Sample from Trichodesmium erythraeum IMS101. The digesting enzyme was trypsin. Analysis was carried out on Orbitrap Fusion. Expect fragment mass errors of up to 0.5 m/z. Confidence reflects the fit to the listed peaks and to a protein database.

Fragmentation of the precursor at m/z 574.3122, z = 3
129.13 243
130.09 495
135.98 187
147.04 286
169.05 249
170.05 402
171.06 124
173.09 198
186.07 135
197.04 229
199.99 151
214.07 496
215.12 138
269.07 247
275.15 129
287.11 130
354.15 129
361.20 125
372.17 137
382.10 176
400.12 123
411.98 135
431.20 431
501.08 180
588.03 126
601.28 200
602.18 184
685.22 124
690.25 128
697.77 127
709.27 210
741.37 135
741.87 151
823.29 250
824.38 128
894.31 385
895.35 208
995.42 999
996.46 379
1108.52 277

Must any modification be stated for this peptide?
No, nothing to report.

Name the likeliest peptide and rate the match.
VNIGAGTITANYDGVKK 99%

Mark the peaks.
147.04 y1; 275.15 y2; 431.20 y4; 709.27 y6; 823.29 y7; 894.31 y8; 995.42 y9; 1108.52 y10; 697.77 y14^2; 214.07 b2; 197.04 b2-NH3; 186.07 a2; 135.98 Y immonium; 824.38 y7 13C; 895.35 y8 13C; 996.46 y9 13C